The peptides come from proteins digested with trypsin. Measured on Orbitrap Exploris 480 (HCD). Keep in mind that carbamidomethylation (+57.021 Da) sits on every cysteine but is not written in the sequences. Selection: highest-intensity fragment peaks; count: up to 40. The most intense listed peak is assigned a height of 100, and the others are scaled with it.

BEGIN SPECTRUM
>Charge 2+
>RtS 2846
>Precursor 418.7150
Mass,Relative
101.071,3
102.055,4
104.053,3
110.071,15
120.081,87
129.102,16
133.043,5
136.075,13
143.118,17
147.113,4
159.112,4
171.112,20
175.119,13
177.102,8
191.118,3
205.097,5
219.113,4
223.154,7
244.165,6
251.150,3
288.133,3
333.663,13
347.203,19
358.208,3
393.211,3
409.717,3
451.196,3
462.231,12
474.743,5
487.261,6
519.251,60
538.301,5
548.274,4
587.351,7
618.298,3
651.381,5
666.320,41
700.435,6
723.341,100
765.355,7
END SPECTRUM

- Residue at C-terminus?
  Arginine (R)

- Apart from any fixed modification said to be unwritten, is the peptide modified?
  No, none to report.

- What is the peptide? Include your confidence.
  LGFGDTAR (confidence 99%)

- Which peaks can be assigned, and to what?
    175.119 y1
  347.203 y3
  462.231 y4
  519.251 y5
  666.320 y6
  333.663 y6++
  723.341 y7
  171.112 b2
  143.118 a2
  177.102 internal GF-CO
  205.097 internal GF
  120.081 F immonium

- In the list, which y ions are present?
  y1, y3, y4, y5, y6 and y7.